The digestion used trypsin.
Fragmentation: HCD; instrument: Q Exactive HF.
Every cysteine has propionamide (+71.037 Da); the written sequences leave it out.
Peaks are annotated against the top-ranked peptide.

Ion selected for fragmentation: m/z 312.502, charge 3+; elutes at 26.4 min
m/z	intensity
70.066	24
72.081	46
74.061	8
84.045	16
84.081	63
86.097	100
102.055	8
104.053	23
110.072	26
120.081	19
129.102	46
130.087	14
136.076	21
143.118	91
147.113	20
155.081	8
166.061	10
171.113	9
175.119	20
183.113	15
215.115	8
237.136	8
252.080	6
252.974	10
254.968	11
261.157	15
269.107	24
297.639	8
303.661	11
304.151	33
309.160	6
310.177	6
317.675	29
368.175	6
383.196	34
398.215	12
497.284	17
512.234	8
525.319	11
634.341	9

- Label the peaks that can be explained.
  y1 (147.113), y1²⁺ (74.061), y2 (261.157), y3 (398.215), y4 (497.284), y5 (634.341), y5²⁺ (317.675), y6²⁺ (383.196), b2 (171.113), y1-H2O (129.102), y1-NH3 (130.087), y5-NH3²⁺ (309.160), a2 (143.118), int. HV (237.136), int. MH (269.107), int. MHV (368.175), imm. V (72.081), imm. K-NH3 (84.081), imm. L/I (86.097), imm. M (104.053), imm. H (110.072)

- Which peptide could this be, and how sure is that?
  GLMHVHNK
Estimated confidence: 0.99